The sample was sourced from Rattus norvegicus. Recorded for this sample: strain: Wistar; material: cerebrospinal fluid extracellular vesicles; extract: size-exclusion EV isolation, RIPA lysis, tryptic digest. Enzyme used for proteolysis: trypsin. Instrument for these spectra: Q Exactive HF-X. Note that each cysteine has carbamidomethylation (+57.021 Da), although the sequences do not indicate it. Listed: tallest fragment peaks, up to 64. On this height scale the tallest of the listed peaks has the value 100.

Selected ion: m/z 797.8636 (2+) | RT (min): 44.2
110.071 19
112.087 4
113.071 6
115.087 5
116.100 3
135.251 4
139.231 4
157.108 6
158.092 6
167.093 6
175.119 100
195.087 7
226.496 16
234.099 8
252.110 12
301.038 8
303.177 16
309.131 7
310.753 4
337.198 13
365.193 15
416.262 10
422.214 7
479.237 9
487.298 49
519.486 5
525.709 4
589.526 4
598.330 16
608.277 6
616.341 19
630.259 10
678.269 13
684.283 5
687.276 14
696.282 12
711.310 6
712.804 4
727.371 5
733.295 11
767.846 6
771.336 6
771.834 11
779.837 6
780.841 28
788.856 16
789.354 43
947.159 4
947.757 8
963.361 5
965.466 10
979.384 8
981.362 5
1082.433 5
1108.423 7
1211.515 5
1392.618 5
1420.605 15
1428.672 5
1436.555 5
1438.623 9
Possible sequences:
  IGGHGGEYGEEALQR, carrying a sodium ion in place of a proton (+21.982 Da) at an undetermined site | 0.90
Measured neutral mass: 1593.713 Da
Peak labels: 175.119 = y1 +R; 303.177 = y2 +Q; 416.262 = y3 +L; 487.298 = y4 +A; 616.341 = y5 +E; 712.804 = y13 2+; 365.193 = b4; 422.214 = b5 +G; 479.237 = b6 +G; 608.277 = b7 +E; 771.336 = b8 +Y; 979.384 = b10 +GE(na); 1108.423 = b11 +E; 1420.605 = b14 +ALQ; 157.108 = y1-H2O; 158.092 = y1-NH3; 598.330 = y5-H2O; 337.198 = a4; 1392.618 = a14; 788.856 = parent-H2O 2+; 789.354 = parent-NH3 2+; 167.093 = int. GH-CO; 195.087 = int. GH; 252.110 = int. GGH; 309.131 = int. GGHG; 110.071 = imm. H; 112.087 = imm. R-NH3